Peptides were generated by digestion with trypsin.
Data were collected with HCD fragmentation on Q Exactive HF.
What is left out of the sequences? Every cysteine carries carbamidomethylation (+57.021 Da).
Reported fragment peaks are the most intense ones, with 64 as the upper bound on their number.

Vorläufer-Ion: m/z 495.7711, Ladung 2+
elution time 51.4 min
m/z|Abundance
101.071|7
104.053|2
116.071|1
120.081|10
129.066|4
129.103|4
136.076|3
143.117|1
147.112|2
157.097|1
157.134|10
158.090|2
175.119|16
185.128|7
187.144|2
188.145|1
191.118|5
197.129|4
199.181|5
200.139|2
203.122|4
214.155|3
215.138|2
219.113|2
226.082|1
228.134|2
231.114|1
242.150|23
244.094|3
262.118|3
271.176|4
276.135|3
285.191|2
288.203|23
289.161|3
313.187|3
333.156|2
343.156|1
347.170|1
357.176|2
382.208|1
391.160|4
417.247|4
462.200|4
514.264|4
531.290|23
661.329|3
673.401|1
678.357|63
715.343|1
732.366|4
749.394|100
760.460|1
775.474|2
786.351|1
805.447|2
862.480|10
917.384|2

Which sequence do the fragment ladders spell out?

Converting the precursor at m/z 495.7711 (2+) to neutral mass gives 989.528 Da.

From the C-terminus, the y series, with water plus one proton (19.018) as its origin:
y1 175.119: +156.101 = R
y2 288.203: +113.084 = L/I
y3 417.247: +129.044 = E
y4 531.290: +114.043 = N
y5 678.357: +147.067 = F
y6 749.394: +71.037 = A
y7 862.480: +113.086 = L/I
Gap from the last y ion to MH+: 128.05 = a gap that fits Q, or A + G (order open)

Here is the b series, read from the N-terminus and starting from a proton (1.007):
b? 129.066: +128.059 = a gap that fits Q, or A + G (order open)
b? 242.150: +113.084 = L/I
b? 313.187: +71.037 = A

Result: (128.059 Da)LAFNELR, incomplete where a mass is shown. Mass does not tell L from I, so L stands for either.

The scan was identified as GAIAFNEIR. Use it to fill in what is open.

The gap of 128.059 is GA, calculated 128.059.
Calculated mass 989.529 Da; observed 989.528 Da.

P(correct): 99%
Marked peaks: {"a2": 101.071, "imm F": 120.081, "b2": 129.066, "int. AI-28": 157.134, "y1-17": 158.090, "y1": 175.119, "int. AI": 185.128, "int. AF-28": 191.118, "a3": 214.155, "int. AF": 219.113, "int. NE-18": 226.082, "b3": 242.150, "int. NE": 244.094, "int. FN": 262.118, "y2-17": 271.176, "a4": 285.191, "y2": 288.203, "b4": 313.187, "int. AFN": 333.156, "int. NEI": 357.176, "int. FNE": 391.160, "y3": 417.247, "int. AFNE": 462.200, "y4-17": 514.264, "y4": 531.290, "y5-17": 661.329, "y5": 678.357, "y6-17": 732.366, "y6": 749.394, "y7": 862.480}